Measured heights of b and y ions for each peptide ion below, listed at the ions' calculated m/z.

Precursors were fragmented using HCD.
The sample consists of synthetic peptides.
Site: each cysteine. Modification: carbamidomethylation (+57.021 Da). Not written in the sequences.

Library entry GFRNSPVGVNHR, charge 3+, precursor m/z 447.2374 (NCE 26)
175.119 50 y1
213.614 30 y3++
263.148 40 y4++
281.640 70 b5++
291.659 140 y5++
312.178 50 y2
330.167 609 b6++
379.701 50 b7++
389.720 60 y7++
408.212 40 b8++
426.221 260 y3
475.241 20 b4
525.289 100 y4
562.273 320 b5
568.308 20 y10++
582.311 999 y5
681.379 130 y6
758.394 70 b7
778.432 20 y7
815.416 110 b8

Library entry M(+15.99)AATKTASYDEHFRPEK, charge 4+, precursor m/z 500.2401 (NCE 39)
147.113 310 y1
187.108 20 y3++
219.080 160 b2
265.158 20 y4++
276.155 40 y2
290.117 70 b3
338.692 30 y5++
373.208 370 y3
407.222 619 y6++
460.218 20 y11+++
471.743 280 y7++
519.260 30 b5
529.257 180 y8++
529.309 260 y4
536.599 40 y13+++
570.281 80 y14+++
610.788 300 y9++
654.304 719 y10++
676.378 999 y5
689.823 410 y11++
740.347 370 y12++
778.376 50 b8
804.394 60 y13++
813.437 420 y6
854.918 20 y14++
942.479 190 y7
1057.506 250 y8
1220.569 60 y9
1307.601 90 y10
1378.639 50 y11

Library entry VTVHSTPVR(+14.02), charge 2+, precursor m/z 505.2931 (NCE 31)
189.135 130 y1
201.123 150 b2
355.701 999 y6++
385.256 130 y3
405.235 320 y7++
437.251 90 b4
455.759 260 y8++
486.303 240 y4
524.283 30 b5
573.336 959 y5
625.330 10 b6
710.394 599 y6
809.463 190 y7
910.510 40 y8

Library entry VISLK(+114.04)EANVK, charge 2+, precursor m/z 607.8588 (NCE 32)
147.113 110 y1
213.160 210 b2
246.181 30 y2
300.192 90 b3
360.224 70 y3
401.725 80 y6++
431.261 140 y4
458.267 90 y7++
485.272 20 b8++
501.783 180 y8++
558.325 80 y9++
560.304 200 y5
655.414 20 b5
802.442 470 y6
915.526 170 y7
1002.558 999 y8
1115.642 30 y9

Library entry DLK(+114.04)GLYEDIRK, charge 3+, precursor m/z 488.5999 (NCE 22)
147.113 20 y1
208.653 30 y3++
229.118 130 b2
266.166 50 y4++
303.214 20 y2
330.687 30 y5++
412.219 90 y6++
416.298 40 y3
471.256 270 b3
497.272 819 y8++
531.325 90 y4
618.341 999 y9++
641.362 70 b5
660.367 130 y5
674.883 50 y10++
804.425 20 b6
823.431 80 y6

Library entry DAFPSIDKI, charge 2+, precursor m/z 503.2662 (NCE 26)
132.102 30 y1
187.071 190 b2
260.197 30 y2
334.140 110 b3
336.700 300 y6++
375.224 40 y3
410.234 250 y7++
488.308 20 y4
575.340 70 y5
672.393 999 y6
819.461 110 y7

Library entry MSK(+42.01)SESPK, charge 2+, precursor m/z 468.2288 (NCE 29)
147.113 70 y1
219.080 160 b2
244.166 210 y2
331.198 160 y3
359.193 130 y6++
389.185 50 b3
402.709 200 y7++
460.240 70 y4
476.217 10 b4
547.272 460 y5
717.378 460 y6
804.410 999 y7

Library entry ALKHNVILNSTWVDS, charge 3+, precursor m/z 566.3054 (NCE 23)
106.050 368 y1
221.077 999 y2
320.145 79 y3
332.200 53 b6++
388.742 79 b7++
445.285 53 b8++
502.306 26 b9++
596.346 421 b11++
663.394 53 b6
689.385 973 b12++
738.920 815 b13++
776.478 53 b7
796.433 710 b14++
889.562 26 b8

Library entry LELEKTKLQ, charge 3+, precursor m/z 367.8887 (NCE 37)
147.076 999 y1
243.134 902 b2
260.160 483 y2
309.203 64 y5++
373.724 32 y6++
388.255 483 y3
430.266 64 y7++
489.303 548 y4
617.398 483 y5
746.441 226 y6

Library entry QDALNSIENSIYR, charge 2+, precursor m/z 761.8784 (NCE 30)
175.119 160 y1
244.093 360 b2
315.130 549 b3
338.182 160 y2
428.214 80 b4
451.266 90 y3
538.298 90 y4
652.341 280 y5
781.384 739 y6
894.468 470 y7
981.500 779 y8
1095.543 999 y9
1208.627 380 y10
1279.664 260 y11
1394.691 80 y12

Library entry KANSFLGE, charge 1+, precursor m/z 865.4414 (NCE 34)
148.060 62 y1
200.139 173 b2
205.082 123 y2
314.182 592 b3
318.166 222 y3
401.214 407 b4
465.234 99 y4
548.283 913 b5
552.266 25 y5
661.367 999 b6
666.309 37 y6
718.388 222 b7

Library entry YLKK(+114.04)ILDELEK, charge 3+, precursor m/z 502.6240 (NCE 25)
147.113 250 y1
276.155 50 y2
277.155 170 b2
317.158 20 y5++
324.197 40 b4++
373.700 110 y6++
380.739 470 b5++
389.239 80 y3
430.242 20 y7++
437.281 290 b6++
494.795 160 b7++
518.282 190 y4
551.311 60 y8++
559.316 60 b8++
615.359 859 y9++
615.858 589 b9++
633.309 889 y5
647.388 80 b4
671.901 589 y10++
680.380 160 b10++
746.393 999 y6
760.472 150 b5
859.477 80 y7
873.556 30 b6

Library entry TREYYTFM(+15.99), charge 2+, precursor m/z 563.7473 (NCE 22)
166.053 999 y1
258.156 30 b2
313.122 569 y2
387.199 30 b3
407.690 30 b6++
414.169 200 y3
481.224 10 b7++
550.262 180 b4
577.233 90 y4
713.325 320 b5
814.373 480 b6
961.441 799 b7

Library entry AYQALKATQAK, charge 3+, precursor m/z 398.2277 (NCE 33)
147.113 500 y1
218.150 379 y2
235.108 106 b2
323.698 212 y6++
346.208 106 y3
363.166 288 b3
380.240 61 y7++
415.758 182 y8++
434.203 45 b4
447.256 394 y4
479.788 121 y9++
518.293 999 y5
561.319 182 y10++
646.388 726 y6
759.472 363 y7
830.509 394 y8